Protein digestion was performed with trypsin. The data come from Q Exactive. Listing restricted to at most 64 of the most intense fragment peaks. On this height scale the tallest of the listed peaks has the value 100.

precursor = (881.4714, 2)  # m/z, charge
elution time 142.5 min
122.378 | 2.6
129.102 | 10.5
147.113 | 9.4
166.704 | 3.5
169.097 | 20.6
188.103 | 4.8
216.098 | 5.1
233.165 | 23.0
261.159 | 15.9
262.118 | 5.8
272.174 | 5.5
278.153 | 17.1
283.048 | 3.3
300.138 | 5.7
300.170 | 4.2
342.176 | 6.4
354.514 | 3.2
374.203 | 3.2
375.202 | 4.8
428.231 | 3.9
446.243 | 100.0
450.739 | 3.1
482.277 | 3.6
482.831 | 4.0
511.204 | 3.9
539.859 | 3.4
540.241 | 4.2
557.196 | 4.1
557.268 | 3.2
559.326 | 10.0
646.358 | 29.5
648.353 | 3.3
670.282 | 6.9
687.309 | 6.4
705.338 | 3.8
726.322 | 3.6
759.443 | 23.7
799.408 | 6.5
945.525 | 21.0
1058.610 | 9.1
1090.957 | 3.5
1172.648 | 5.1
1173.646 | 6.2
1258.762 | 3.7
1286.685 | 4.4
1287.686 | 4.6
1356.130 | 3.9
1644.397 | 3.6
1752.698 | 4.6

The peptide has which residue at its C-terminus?
K (lysine).

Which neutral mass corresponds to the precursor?
1760.928 Da; that is (m/z − 1.00728) times 2.

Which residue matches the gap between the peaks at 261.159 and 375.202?
The separation is 114.043, consistent with asparagine (N) at residue mass 114.043.

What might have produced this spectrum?
* IFNTNNLWISLPAMK (99%)

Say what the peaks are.
129.102	y1-H2O
147.113	y1
169.097	int PA
188.103	int NT-CO
216.098	int NT
233.165	a2
261.159	b2
262.118	int FN
272.174	int LW-CO
278.153	y2
300.138	int PAM
300.170	int LW
342.176	int NNL
375.202	b3
428.231	y4-H2O
446.243	y4
559.326	y5
646.358	y6
687.309	b6-NH3
759.443	y7
799.408	b7-H2O
945.525	y8
1058.610	y9
1172.648	y10
1173.646	y10 13C
1286.685	y11
1287.686	y11 13C

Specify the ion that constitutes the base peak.
m/z 446.243 represents y4, namely the last 4 residues (PAMK), charge 1+.

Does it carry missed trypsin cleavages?
Count: 0.

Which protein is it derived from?
UTP--glucose-1-phosphate uridylyltransferase (UGP2, A0A671WT44), residues 324 to 338.